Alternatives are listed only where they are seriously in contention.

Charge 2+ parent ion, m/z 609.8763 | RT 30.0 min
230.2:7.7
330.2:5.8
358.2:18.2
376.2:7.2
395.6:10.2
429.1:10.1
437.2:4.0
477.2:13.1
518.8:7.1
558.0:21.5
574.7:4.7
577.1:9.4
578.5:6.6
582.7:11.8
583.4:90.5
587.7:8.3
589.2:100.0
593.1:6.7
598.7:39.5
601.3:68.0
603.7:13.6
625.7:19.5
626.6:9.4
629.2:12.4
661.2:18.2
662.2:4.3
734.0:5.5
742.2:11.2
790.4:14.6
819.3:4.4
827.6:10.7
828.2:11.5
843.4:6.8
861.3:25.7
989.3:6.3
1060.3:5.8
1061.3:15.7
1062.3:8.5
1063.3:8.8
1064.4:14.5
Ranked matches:
1. [+229.1629]-QAEALTK[+229.1629], probability 99%
Mods: a TMT 6/10/11-plex tag on the N-terminus and a TMT 6/10/11-plex tag on K7
Molecular formula: C48[13C]8H97N11[15N]2O16
Theoretical neutral mass: 1217.7385 Da
Mass error: -0.4 ppm
Matched intensity: 25%
From protein: KRR1 small subunit processome component homolog (Krr1, Q8BGA5)
Species: Mus musculus
Marked peaks:
230.2:7.7 [n/a]
330.2:5.8 [a1]
358.2:18.2 [b1]
376.2:7.2 [y1]
395.6:10.2 [y5^2]
429.1:10.1 [b2]
437.2:4.0 [n/a]
477.2:13.1 [y2]
518.8:7.1 [n/a]
558.0:21.5 [b3]
574.7:4.7 [n/a]
577.1:9.4 [n/a]
578.5:6.6 [n/a]
582.7:11.8 [n/a]
583.4:90.5 [n/a]
587.7:8.3 [n/a]
589.2:100.0 [n/a]
593.1:6.7 [n/a]
598.7:39.5 [n/a]
601.3:68.0 [n/a]
603.7:13.6 [n/a]
625.7:19.5 [n/a]
626.6:9.4 [n/a]
629.2:12.4 [b4]
661.2:18.2 [y4]
662.2:4.3 [y4 isotope]
734.0:5.5 [n/a]
742.2:11.2 [b5]
790.4:14.6 [y5]
819.3:4.4 [n/a]
827.6:10.7 [n/a]
828.2:11.5 [n/a]
843.4:6.8 [n/a]
861.3:25.7 [y6]
989.3:6.3 [n/a]
1060.3:5.8 [n/a]
1061.3:15.7 [n/a]
1062.3:8.5 [n/a]
1063.3:8.8 [n/a]
1064.4:14.5 [n/a]

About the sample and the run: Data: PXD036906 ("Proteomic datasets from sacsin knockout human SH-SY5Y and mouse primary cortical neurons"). The sample originates from Mus musculus. The proteins were cleaved with trypsin. Spectra were acquired by CID fragmentation. Fragment m/z values are accurate only to about 0.5.